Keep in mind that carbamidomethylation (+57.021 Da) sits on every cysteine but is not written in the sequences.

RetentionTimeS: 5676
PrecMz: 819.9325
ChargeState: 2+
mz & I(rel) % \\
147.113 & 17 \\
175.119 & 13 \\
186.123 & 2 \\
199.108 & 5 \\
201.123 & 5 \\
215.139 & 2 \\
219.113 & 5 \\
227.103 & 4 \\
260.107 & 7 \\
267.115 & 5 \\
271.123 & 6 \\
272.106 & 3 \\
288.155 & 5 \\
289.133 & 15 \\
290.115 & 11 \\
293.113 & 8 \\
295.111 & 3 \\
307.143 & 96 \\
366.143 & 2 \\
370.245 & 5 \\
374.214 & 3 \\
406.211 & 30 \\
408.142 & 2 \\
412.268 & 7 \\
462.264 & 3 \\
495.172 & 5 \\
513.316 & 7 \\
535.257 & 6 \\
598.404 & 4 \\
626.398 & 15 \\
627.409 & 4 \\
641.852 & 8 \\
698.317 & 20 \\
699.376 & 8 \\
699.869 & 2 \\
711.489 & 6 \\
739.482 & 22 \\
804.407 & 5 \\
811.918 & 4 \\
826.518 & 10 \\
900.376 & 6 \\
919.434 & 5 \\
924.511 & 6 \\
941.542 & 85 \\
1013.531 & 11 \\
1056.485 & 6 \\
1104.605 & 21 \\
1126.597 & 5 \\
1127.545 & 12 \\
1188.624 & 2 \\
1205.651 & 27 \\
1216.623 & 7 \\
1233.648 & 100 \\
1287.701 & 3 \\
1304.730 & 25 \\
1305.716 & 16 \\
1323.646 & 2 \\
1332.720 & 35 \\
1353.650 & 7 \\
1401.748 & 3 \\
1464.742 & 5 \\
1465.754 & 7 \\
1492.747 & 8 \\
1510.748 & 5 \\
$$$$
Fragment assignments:
y1: 147.113
y2: 307.143
y3: 406.211
y4: 535.257
y5: 698.317
y7: 900.376
b4: 412.268
b5: 513.316
b6: 626.398
b7: 739.482
b7^2: 370.245
b8: 826.518
b9: 941.542
b10: 1104.605
b11: 1233.648
b12: 1332.720
b13: 1492.747
y2-18: 289.133
y2-17: 290.115
y13-18: 1464.742
b9-17: 924.511
b9-18^2: 462.264
b11-17: 1216.623
a6: 598.404
a7: 711.489
a11: 1205.651
a12: 1304.730
internal VT: 201.123
internal TL: 215.139
internal VC: 260.107
internal YE: 293.113
internal DYE: 408.142
internal SDYE: 495.172
y13-18 iso1: 1465.754
Leading candidate: RGVVTLLSDYEVCK
Conf.: very high, 99%
Alternatives: none
Molecular formula: C71H119N19O23S
Calculated monoisotopic mass: 1637.8447 Da
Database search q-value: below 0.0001
Protein's organism: Homo sapiens

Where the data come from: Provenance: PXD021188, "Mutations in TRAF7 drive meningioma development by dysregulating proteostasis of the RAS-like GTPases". Sample from Homo sapiens. Recorded for this sample: material: primary meningeal cells; extract: tryptic digest, total proteome. Cleavage enzyme: trypsin. Mass spectrometer used: Q Exactive HF.